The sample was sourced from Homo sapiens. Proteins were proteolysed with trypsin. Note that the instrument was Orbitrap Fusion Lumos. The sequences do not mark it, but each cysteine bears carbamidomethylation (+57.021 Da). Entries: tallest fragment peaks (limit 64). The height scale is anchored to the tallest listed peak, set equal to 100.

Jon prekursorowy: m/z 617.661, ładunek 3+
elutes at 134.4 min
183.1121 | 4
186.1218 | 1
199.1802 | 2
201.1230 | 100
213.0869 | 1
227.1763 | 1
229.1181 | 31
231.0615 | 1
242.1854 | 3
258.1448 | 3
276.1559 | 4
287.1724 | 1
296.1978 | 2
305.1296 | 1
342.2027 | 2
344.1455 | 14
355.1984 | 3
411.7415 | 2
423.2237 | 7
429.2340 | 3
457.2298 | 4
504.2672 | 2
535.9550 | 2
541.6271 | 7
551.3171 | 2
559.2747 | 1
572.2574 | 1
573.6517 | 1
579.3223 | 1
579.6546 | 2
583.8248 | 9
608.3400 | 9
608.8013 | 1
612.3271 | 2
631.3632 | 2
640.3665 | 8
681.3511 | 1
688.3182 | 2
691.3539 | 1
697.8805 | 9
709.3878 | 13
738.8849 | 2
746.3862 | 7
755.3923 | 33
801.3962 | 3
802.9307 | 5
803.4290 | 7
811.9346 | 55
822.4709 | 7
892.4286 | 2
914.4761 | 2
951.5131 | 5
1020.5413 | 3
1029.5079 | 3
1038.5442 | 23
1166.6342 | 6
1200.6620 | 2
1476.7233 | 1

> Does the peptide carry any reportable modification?
The answer is no.

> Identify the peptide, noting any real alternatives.
DLLDDLKSELTGKFEK, probability 0.99

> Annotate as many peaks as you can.
y2+ = 276.1559; y3+ = 423.2237; y4+ = 551.3171; y5+ = 608.3400; y6+ = 709.3878; y6++ = 355.1984; y7+ = 822.4709; y7++ = 411.7415; y8+ = 951.5131; y9+ = 1038.5442; y10+ = 1166.6342; y10++ = 583.8248; y11++ = 640.3665; y12++ = 697.8805; y13++ = 755.3923; y14++ = 811.9346; y14+++ = 541.6271; y15+++ = 579.3223; b2+ = 229.1181; b3+ = 342.2027; b4+ = 457.2298; b5+ = 572.2574; b9+ = 1029.5079; y2-H2O+ = 258.1448; y9-H2O+ = 1020.5413; y11-H2O++ = 631.3632; y13-H2O++ = 746.3862; y14-H2O++ = 802.9307; y14-NH3++ = 803.4290; a2+ = 201.1230; a4+ = 429.2340; GK internal = 186.1218; LL-CO internal = 199.1802; LL internal = 227.1763; DD internal = 231.0615; LK internal = 242.1854; TGK internal = 287.1724; LDD internal = 344.1455; y15+++ isotope = 579.6546